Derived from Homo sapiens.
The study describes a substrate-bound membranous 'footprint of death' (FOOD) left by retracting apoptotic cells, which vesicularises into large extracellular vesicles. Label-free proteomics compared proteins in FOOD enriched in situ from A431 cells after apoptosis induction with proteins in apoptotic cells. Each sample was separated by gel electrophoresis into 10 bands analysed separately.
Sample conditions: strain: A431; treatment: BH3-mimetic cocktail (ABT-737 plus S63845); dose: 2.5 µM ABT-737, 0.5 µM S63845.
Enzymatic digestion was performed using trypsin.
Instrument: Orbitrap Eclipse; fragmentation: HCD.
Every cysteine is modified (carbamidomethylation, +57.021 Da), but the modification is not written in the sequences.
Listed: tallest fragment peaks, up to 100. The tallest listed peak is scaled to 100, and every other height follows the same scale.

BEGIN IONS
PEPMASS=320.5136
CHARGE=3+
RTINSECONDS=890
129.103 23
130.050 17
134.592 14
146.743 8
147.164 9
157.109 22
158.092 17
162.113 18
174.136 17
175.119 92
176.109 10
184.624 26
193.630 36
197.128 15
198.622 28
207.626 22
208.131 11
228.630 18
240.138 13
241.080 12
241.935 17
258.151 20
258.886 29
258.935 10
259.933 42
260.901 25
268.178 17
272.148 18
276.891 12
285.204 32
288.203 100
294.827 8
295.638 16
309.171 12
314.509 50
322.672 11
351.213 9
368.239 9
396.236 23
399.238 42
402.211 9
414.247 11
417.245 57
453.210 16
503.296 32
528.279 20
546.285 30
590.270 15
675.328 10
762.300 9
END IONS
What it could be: {"KREEEIR": "weak", "RKEEELR": "very weak"}
Different peptides fit this precursor.
Measured neutral mass: 958.519 Da
Peak assignments for the leading candidate: y1 at 175.119; y2 at 288.203; y3 at 417.245; y4 at 546.285; y5 at 675.328; b2 at 285.204; b3 at 414.247; b3++ at 207.626; b4++ at 272.148; y1-H2O at 157.109; y1-NH3 at 158.092; y3-H2O at 399.238; y4-H2O at 528.279; b2-NH3 at 268.178; b2-NH3++ at 134.592; b3-H2O at 396.236; b3-H2O++ at 198.622; precursor-H2O+++ at 314.509